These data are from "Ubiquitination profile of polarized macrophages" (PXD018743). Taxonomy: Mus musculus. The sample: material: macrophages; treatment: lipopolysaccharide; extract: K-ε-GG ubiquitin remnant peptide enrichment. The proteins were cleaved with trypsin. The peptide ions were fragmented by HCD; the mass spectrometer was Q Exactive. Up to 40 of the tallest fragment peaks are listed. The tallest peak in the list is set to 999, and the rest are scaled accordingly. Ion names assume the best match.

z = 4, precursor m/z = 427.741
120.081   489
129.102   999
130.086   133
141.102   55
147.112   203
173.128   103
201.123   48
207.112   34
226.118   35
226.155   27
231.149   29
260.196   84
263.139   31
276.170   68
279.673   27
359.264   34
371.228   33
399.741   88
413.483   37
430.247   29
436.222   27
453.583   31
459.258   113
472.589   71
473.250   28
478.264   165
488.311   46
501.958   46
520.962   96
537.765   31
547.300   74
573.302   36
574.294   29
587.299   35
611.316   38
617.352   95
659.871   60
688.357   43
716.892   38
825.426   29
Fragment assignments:
- y1, 147.112
- y2, 260.196
- y3, 359.264
- y4, 488.311
- y5, 617.352
- y7^2+, 430.247
- y9^2+, 547.300
- y11^2+, 716.892
- y11^3+, 478.264
- y12^3+, 520.962
- b2, 276.170
- y1-H2O, 129.102
- y1-NH3, 130.086
- b7-H2O^2+, 473.250
- internal KP, 226.155
- internal PK(gg)SF, 574.294
- immonium F, 120.081
Top hit: FKPK(gg)SFNKEEVLK, probability 70%; or FKPKSFNK(gg)EEVLK, probability 15%; or FK(gg)PKSFNKEEVLK, probability 15%
These differ only in where the modification sits.
Protein: T-cell-specific guanine nucleotide triphosphate-binding protein 1 (Tgtp1, Q62293); Organism: Mus musculus; Observed mass: 1706.935 Da